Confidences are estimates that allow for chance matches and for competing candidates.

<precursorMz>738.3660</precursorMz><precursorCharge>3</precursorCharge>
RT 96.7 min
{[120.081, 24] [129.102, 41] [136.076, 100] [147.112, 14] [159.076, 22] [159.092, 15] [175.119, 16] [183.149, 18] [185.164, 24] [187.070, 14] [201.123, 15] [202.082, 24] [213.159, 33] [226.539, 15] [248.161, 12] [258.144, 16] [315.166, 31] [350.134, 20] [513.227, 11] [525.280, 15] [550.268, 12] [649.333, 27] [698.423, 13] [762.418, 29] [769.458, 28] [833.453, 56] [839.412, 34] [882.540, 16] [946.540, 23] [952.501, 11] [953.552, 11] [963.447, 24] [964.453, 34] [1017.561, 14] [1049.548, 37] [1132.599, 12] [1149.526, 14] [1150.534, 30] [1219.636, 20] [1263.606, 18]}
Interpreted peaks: y1 +K 147.112; y2 +T 248.161; y7 839.412; y8 +L 952.501; y9 +P 1049.548; y9²⁺ 525.280; b2 +DA 187.070; b3 +Y 350.134; y1-H2O 129.102; a2 159.076; imm F 120.081; imm Y 136.076
What it could be:
1. DAYLDEKSLEPLSDFLETK: 90%
Modifications: none; Calculated mass: 2212.0787 Da; Error: -1.1 ppm; Backbone bonds with an ion: 7 of 18; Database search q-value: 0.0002; Protein: CRISPR system Cms endoribonuclease Csm3 (Ferpe_1552, H9UDM6); Order not shown by the fragments: D1-A2, L4-E10, S13-E17
Looks chimeric with: SGISDALAIVEM(ox)VR [z=2] - y1 175.119; b3 258.144; y4 550.268; y5 649.333; y6 762.418; y7 833.453; y8 946.540; y10 1132.599; y11 1219.636

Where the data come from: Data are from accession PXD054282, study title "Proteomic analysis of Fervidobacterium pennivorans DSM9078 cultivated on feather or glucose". Material from Fervidobacterium pennivorans DSM 9078 was analysed. Conditions of this sample: strain: DSM 9078; genome: CP003260. Protease: trypsin. For these measurements the instrument was Orbitrap Exploris 480.